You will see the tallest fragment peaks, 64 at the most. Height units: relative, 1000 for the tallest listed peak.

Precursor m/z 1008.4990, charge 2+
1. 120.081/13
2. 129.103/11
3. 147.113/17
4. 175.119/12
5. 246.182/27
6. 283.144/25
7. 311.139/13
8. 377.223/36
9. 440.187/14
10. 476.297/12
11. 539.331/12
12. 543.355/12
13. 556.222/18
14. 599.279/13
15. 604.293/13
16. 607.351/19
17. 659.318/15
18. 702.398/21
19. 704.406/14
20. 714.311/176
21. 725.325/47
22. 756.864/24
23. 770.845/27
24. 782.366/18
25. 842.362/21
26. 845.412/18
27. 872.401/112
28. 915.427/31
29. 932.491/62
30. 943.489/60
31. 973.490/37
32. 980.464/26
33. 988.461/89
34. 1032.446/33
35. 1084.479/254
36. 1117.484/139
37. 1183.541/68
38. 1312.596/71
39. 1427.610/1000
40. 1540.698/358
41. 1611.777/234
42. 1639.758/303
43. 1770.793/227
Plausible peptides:
  FYEERFPDVEDLVMVK (prob. 0.99)
Modifications: none; Chemical formula: C93H138N20O28S; Theoretical neutral mass: 2014.9710 Da; Explained intensity: 82%; Backbone bonds with an ion: 12 of 15; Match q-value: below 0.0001; Taxon: Toxoplasma gondii; Observed mass: 2014.983 Da; Stretches of unproven order: F1-Y2, E4-R5, P7-D8
Peaks accounted for: 1427.61 -> b11; 1540.70 -> b12; 1639.76 -> b13; 1084.48 -> b8; 1611.78 -> a13; 1770.79 -> b14; 714.31 -> b11++; 872.40 -> b6; 1312.60 -> b10; 1183.54 -> b9; 725.33 -> b5; 377.22 -> y3; 770.85 -> b12++; 246.18 -> y2; 283.14 -> a2; 556.22 -> internal-PDVED; 147.11 -> y1; 440.19 -> b3; 704.41 -> y6; 120.08 -> immonium F; 311.14 -> b2; 476.30 -> y4; 129.10 -> y1-H2O

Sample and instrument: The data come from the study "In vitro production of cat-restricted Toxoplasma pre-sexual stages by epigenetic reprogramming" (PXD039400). The study covers Homo sapiens and Toxoplasma gondii RH. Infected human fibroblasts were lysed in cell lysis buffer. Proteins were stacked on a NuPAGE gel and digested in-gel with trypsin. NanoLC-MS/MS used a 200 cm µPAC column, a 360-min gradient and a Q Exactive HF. The sample: strain: RH AP2XII-1 mAID / AP2XI-2 mAID; material: infected human foreskin fibroblast cells; genotype: AP2XII-1 and AP2XI-2 conditional double knockdown (auxin-inducible degron); treatment: indole-3-acetic acid (AP2 depletion); time: 48 h; medium: DMEM with 10% fetal bovine serum. The protein sample was treated with trypsin for digestion. The mass spectrometer was Q Exactive HF.